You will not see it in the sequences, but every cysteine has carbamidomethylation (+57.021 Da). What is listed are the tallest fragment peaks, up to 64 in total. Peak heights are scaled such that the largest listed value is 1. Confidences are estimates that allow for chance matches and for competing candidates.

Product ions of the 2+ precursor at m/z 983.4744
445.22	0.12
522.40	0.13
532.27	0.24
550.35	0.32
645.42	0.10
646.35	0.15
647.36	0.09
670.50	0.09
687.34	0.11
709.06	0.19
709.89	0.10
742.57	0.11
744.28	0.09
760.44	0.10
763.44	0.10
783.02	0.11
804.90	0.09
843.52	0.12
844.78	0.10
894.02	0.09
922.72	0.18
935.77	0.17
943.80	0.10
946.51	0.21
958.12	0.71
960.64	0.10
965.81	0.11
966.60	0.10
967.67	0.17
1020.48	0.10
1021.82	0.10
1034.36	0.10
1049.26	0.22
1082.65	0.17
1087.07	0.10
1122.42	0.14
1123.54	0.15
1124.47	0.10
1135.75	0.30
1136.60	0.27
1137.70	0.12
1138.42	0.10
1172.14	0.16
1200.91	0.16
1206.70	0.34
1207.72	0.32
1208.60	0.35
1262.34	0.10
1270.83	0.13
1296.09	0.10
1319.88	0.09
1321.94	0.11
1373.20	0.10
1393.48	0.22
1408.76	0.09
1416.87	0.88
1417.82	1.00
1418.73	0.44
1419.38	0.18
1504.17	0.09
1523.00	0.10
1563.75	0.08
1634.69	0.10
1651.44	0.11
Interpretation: ATDDFPIADDFIAELGQK
Reliability: 0.99
PTMs: none
Calculated mass: 1964.9367 Da
Mass error: -1.3 ppm
Bond coverage: 7 of 17
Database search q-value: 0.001
Protein match: Inosineuridine preferring nucleoside hydrolase family protein (ACA1_391430, L8GQ41)
Position in protein: 272-289
Taxon: Acanthamoeba castellanii
Residues the ladder does not order: A1-F5, D10-F11, A13-K18
Assignments:
445.22	0.12 ?
522.40	0.13 a5
532.27	0.24 b5-18
550.35	0.32 b5
645.42	0.10 y6
646.35	0.15 ?
647.36	0.09 b6
670.50	0.09 ?
687.34	0.11 ?
709.06	0.19 y13(2+)
709.89	0.10 ?
742.57	0.11 ?
744.28	0.09 ?
760.44	0.10 b7
763.44	0.10 ?
783.02	0.11 ?
804.90	0.09 ?
843.52	0.12 ?
844.78	0.10 ?
894.02	0.09 ?
922.72	0.18 ?
935.77	0.17 ?
943.80	0.10 ?
946.51	0.21 b9
958.12	0.71 ?
960.64	0.10 ?
965.81	0.11 ?
966.60	0.10 ?
967.67	0.17 ?
1020.48	0.10 ?
1021.82	0.10 ?
1034.36	0.10 ?
1049.26	0.22 ?
1082.65	0.17 ?
1087.07	0.10 ?
1122.42	0.14 ?
1123.54	0.15 ?
1124.47	0.10 ?
1135.75	0.30 y10
1136.60	0.27 y10 M+1
1137.70	0.12 ?
1138.42	0.10 ?
1172.14	0.16 ?
1200.91	0.16 ?
1206.70	0.34 y11
1207.72	0.32 y11 M+1
1208.60	0.35 b11
1262.34	0.10 ?
1270.83	0.13 ?
1296.09	0.10 ?
1319.88	0.09 y12
1321.94	0.11 ?
1373.20	0.10 ?
1393.48	0.22 ?
1408.76	0.09 ?
1416.87	0.88 y13
1417.82	1.00 ?
1418.73	0.44 ?
1419.38	0.18 ?
1504.17	0.09 ?
1523.00	0.10 ?
1563.75	0.08 ?
1634.69	0.10 ?
1651.44	0.11 ?

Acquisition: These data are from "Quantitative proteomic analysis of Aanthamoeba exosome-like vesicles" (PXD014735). The analysed material came from Acanthamoeba castellanii. Protease: trypsin. Acquisition details: instrument LTQ Orbitrap, fragmentation CID. Fragment masses are of low resolution, good to about 0.5 m/z.